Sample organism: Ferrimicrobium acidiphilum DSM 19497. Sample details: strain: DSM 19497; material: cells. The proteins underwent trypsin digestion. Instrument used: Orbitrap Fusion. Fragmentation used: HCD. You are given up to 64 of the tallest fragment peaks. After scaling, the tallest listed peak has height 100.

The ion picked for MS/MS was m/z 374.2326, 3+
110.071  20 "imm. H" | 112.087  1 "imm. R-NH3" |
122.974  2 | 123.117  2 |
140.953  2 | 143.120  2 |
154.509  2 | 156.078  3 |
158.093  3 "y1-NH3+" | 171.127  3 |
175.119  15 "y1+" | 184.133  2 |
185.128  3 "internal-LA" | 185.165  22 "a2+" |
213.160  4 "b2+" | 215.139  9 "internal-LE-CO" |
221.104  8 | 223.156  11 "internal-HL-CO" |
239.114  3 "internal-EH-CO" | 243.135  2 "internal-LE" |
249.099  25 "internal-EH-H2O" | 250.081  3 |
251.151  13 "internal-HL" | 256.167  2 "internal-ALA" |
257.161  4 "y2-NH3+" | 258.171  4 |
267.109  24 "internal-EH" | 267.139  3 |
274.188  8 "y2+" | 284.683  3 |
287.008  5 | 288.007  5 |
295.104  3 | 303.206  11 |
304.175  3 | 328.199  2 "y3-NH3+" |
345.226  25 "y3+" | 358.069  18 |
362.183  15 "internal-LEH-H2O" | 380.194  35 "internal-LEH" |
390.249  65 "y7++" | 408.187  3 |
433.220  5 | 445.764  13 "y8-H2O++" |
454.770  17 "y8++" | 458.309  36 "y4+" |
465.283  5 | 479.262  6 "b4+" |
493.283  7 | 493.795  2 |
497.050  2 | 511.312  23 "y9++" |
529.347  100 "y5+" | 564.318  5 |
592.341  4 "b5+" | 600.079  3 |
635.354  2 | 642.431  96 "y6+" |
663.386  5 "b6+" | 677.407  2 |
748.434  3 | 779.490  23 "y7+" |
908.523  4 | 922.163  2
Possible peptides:
* VLEHLALAVR, 0.99
Modified residues: none; Theoretical neutral mass: 1119.6764 Da; Explained intensity: 83%; From protein: ABC transporter domain-containing protein (FEAC_06090, A0A0D8FWL7); Organism: Ferrimicrobium acidiphilum; Precursor neutral mass: 1119.676 Da